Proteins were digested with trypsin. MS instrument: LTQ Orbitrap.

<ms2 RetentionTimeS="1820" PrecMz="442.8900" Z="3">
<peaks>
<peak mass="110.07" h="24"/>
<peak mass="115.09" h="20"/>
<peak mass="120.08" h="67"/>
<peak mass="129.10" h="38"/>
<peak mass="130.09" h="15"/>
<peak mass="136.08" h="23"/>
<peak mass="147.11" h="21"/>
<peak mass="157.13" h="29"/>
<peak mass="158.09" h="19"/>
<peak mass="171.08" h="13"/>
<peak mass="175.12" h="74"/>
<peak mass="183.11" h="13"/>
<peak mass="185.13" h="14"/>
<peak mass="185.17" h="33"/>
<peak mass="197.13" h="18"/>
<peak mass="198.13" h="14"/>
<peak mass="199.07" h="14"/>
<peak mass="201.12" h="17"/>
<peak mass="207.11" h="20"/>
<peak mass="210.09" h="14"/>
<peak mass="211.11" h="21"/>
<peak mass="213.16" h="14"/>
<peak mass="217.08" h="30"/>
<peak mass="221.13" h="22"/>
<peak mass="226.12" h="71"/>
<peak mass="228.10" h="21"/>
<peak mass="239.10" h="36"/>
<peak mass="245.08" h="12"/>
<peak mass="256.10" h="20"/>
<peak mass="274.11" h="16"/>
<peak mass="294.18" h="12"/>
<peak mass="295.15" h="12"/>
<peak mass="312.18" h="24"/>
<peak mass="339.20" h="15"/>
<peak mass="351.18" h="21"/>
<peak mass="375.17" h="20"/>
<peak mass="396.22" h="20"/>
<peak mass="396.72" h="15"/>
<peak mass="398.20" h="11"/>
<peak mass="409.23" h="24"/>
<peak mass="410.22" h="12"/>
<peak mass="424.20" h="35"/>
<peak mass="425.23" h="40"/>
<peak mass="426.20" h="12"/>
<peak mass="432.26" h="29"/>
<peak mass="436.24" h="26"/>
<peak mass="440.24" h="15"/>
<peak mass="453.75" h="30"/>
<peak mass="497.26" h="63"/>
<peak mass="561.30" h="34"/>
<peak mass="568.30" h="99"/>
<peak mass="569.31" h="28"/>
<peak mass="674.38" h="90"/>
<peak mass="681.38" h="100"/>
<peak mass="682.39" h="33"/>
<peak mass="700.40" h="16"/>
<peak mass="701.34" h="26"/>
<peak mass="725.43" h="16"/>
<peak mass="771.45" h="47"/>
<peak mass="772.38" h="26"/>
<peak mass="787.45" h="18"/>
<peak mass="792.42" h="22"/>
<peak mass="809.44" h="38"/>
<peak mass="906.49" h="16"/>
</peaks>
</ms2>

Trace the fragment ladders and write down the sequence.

With a charge of 3+, the precursor at m/z 442.8900 amounts to 1325.648 Da as a neutral molecule.

y-ion series, C-terminus onward, starting at 19.018 (water plus a proton):
y1 175.12: +156.10 = R
y2 312.18: +137.06 = H
y3 440.24: +128.06 = Q
y4 497.26: +57.02 = G
y5 568.30: +71.04 = A
y6 681.38: +113.08 = L/I
y7 809.44: +128.06 = Q
y8 906.49: +97.05 = P
Between the last y ion and the whole peptide (MH+): 420.17 = a gap (residues unknown)

Combined: [420.17]PQLAGQHR. These steps give only the mass of each gap. Leu and Ile weigh the same, so both are written L.

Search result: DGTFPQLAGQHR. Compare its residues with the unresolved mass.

420.17 Da is DGTF, whose residues add up to 420.164.
Peptide mass: 1325.648 Da (calculated).

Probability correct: 98%
Fragment matches: 110.07 = imm. H; 120.08 = imm. F; 158.09 = y1-NH3+; 175.12 = y1+; 256.10 = b3-H2O+; 274.11 = b3+; 295.15 = y2-NH3+; 312.18 = y2+; 339.20 = PQL internal; 440.24 = y3+; 453.75 = y8++; 497.26 = y4+; 568.30 = y5+; 681.38 = y6+; 792.42 = y7-NH3+; 809.44 = y7+; 906.49 = y8+